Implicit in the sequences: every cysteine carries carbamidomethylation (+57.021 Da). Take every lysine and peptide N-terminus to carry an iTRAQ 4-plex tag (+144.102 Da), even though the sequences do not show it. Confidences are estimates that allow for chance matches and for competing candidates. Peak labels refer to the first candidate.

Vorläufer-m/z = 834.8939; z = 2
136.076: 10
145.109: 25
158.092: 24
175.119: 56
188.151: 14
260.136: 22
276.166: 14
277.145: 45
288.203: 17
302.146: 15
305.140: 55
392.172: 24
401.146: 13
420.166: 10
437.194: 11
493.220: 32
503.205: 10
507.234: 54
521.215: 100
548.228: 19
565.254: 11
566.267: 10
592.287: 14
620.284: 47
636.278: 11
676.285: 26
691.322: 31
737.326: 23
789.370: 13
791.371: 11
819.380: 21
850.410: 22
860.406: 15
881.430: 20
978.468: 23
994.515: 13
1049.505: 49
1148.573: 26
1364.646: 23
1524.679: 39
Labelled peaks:
ion	m/z
y1	175.119
y5	507.234
y6	636.278
y7	737.326
y8	850.410
y9	978.468
y10	1049.505
y11	1148.573
y13	1364.646
b1	305.140
b2	392.172
b3	521.215
b4	620.284
b5	691.322
b6	819.380
y1-NH3	158.092
y3-NH3	302.146
b3-H2O	503.205
a1	277.145
a3	493.220
a4	592.287
whole tag	145.109
Leading candidate: CSEVAQLTEGMSGR (confidence 99%)
Modified residues: only the fixed ones | Molecular formula: C63[13C]3H113N20[15N]O25S2 | Theoretical neutral mass: 1667.7729 Da | From protein: ATPase family AAA domain-containing protein 3A (Atad3a, Q925I1) | Protein's organism: Mus musculus

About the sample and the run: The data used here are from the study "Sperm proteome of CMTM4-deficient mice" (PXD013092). Sample: Mus musculus. Sample conditions: material: sperm; itraq mix: Cmtm4 knockout and wild type. Digest: trypsin. Which instrument? Q Exactive.